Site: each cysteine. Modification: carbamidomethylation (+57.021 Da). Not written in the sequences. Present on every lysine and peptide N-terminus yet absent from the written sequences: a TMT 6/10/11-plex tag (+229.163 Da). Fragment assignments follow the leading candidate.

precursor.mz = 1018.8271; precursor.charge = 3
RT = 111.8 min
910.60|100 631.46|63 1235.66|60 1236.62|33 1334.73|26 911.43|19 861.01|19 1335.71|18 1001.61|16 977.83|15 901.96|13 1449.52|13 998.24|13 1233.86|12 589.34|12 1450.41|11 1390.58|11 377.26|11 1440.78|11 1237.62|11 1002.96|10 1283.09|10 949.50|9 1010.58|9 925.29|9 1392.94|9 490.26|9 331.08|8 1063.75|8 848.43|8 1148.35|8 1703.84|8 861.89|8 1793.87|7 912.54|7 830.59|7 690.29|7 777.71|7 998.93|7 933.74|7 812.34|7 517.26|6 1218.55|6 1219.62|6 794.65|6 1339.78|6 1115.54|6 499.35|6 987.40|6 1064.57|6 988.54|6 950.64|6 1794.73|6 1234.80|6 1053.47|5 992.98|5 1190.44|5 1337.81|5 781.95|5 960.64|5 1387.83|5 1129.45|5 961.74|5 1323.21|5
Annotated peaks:
910.60  y16++
631.46  y11++
1235.66  b10+
1236.62  b10+ M+1
1334.73  b11+
861.01  y15++
1335.71  b11+ M+1
1233.86  y23++
589.34  b3+
377.26  b1+
1440.78  b25++
1283.09  y24++
949.50  b7+
490.26  b2+
331.08  y2+
1063.75  b8+
848.43  b6+
1703.84  y15-NH3+
1793.87  b15+
830.59  b6-H2O+
812.34  y14++
517.26  y4+
1218.55  b10-NH3+
1219.62  b10-NH3+ M+1
1339.78  y25++
499.35  y4-H2O+
1064.57  b8+ M+1
950.64  b7+ M+1
1794.73  b15+ M+1
1053.47  y19++
Rank 1: FLVTSATNGDVPCSDTTGIQEDADRR
Assignment confidence: very high, 99%
Calculated monoisotopic mass: 3053.4563 Da
Precursor neutral mass: 3053.459 Da
Stretches of unproven order: T4-A6, G9-D10, C13-D15, T16-D22, A23-D24

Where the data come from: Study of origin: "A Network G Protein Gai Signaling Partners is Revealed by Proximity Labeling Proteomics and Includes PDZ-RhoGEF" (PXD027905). Taxon: Homo sapiens. The peptides come from proteins digested with trypsin. Instrument used: Orbitrap Fusion. Fragmentation used: CID. Fragment m/z values are accurate only to about 0.5.